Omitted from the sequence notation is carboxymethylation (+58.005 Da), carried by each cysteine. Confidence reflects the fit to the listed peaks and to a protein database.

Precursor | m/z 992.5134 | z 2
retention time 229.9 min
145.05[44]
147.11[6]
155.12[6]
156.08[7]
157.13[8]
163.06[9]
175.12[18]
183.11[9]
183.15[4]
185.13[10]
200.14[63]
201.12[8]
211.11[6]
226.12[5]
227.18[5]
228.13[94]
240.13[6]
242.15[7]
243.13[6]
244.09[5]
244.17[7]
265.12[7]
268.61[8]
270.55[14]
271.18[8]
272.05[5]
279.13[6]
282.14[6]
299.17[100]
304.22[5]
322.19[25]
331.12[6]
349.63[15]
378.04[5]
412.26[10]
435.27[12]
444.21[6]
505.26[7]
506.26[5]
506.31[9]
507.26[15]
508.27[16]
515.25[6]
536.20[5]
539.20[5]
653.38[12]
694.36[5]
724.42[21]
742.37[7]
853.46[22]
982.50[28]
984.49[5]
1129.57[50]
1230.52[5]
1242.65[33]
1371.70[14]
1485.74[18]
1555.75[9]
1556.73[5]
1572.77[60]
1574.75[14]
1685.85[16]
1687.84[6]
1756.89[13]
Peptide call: NIAISNELFEEAFAIFR
Estimated probability: 99%
Competing matches: none
Calculated monoisotopic mass: 1983.0102 Da
Mass error: +1.0 ppm
Share of listed intensity explained: 72%
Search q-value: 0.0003
Precursor neutral mass: 1983.012 Da
Termini: one end was not made by the enzyme
Order not shown by the fragments: N1-I2
Annotated peaks:
145.05[44] [n/a]
147.11[6] [n/a]
155.12[6] [n/a]
156.08[7] [n/a]
157.13[8] [internal-IA-CO]
163.06[9] [n/a]
175.12[18] [y1]
183.11[9] [internal-IS-H2O]
183.15[4] [n/a]
185.13[10] [internal-IA]
200.14[63] [a2]
201.12[8] [internal-IS]
211.11[6] [b2-NH3]
226.12[5] [n/a]
227.18[5] [n/a]
228.13[94] [b2]
240.13[6] [n/a]
242.15[7] [n/a]
243.13[6] [internal-EL]
244.09[5] [internal-NE]
244.17[7] [n/a]
265.12[7] [n/a]
268.61[8] [n/a]
270.55[14] [n/a]
271.18[8] [a3]
272.05[5] [n/a]
279.13[6] [n/a]
282.14[6] [b3-NH3]
299.17[100] [b3]
304.22[5] [n/a]
322.19[25] [y2]
331.12[6] [internal-SNE]
349.63[15] [n/a]
378.04[5] [n/a]
412.26[10] [b4]
435.27[12] [y3]
444.21[6] [internal-ISNE]
505.26[7] [n/a]
506.26[5] [n/a]
506.31[9] [y4]
507.26[15] [n/a]
508.27[16] [n/a]
515.25[6] [n/a]
536.20[5] [n/a]
539.20[5] [n/a]
653.38[12] [y5]
694.36[5] [n/a]
724.42[21] [y6]
742.37[7] [b7]
853.46[22] [y7]
982.50[28] [y8]
984.49[5] [n/a]
1129.57[50] [y9]
1230.52[5] [n/a]
1242.65[33] [y10]
1371.70[14] [y11]
1485.74[18] [y12]
1555.75[9] [y13-NH3]
1556.73[5] [n/a]
1572.77[60] [y13]
1574.75[14] [n/a]
1685.85[16] [y14]
1687.84[6] [n/a]
1756.89[13] [y15]

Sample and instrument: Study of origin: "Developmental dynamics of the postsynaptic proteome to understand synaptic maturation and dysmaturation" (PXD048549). Organisms in this study: Callithrix jacchus and Mus musculus. Sample details: health: normal; time: adult; extract: postsynaptic density fraction. Digestion protease: trypsin. The mass spectrometer used was Q Exactive HF-X, with HCD as the fragmentation method.